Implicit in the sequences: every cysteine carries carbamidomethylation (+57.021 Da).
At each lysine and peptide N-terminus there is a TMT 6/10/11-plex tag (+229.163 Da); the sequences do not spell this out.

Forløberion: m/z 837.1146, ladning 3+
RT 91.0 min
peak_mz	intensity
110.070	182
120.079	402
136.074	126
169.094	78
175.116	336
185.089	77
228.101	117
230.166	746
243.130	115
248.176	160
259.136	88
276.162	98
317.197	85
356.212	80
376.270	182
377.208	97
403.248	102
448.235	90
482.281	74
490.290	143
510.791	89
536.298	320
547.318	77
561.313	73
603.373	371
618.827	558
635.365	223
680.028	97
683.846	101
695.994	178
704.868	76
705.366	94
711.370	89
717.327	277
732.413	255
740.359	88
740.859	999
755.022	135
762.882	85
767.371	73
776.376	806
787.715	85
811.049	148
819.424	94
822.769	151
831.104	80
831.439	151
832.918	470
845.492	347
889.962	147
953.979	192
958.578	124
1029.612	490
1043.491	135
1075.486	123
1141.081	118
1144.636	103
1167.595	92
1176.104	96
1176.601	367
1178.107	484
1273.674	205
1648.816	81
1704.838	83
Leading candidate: SMKGTGTDEDALIEILTTR (0.99)
Modified residues: only the fixed ones
Formula: C101[13C]8H187N25[15N]2O37S
Monoisotopic mass: 2508.3511 Da
Error: -11.6 ppm
Explained intensity: 59%
Bond coverage: 17 of 18
Protein: Annexin A3 (Anxa3, O35639)
Species: Mus musculus
Neutral mass: 2508.322 Da
What each peak is:
y1: 175.116
y2: 276.162
y3: 377.208
y4: 490.290
y5: 603.373
y6: 732.413
y7: 845.492
y8: 958.578
y9: 1029.612
y10: 1144.636
y11: 1273.674
y16: 1704.838
b1: 317.197
b2: 448.235
b3++: 403.248
b5++: 482.281
b6++: 510.791
b7++: 561.313
b8++: 618.827
b10++: 740.859
b11++: 776.376
b12++: 832.918
b14++: 953.979
y2-NH3: 259.136
b11-H2O++: 767.371
prec-H2O+++: 831.104
prec-NH3+++: 831.439
int. IE: 243.130
int. LIE: 356.212
cleaved tag: 230.166

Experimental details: organism=Mus musculus. Experimental condition: run type: fraction series; material: striatum; mixed conditions: vehicle + L-dopa and sitagliptin + L-dopa; fraction: fraction 01. Proteins were digested with trypsin. Instrument and fragmentation method: Orbitrap Exploris 240, HCD.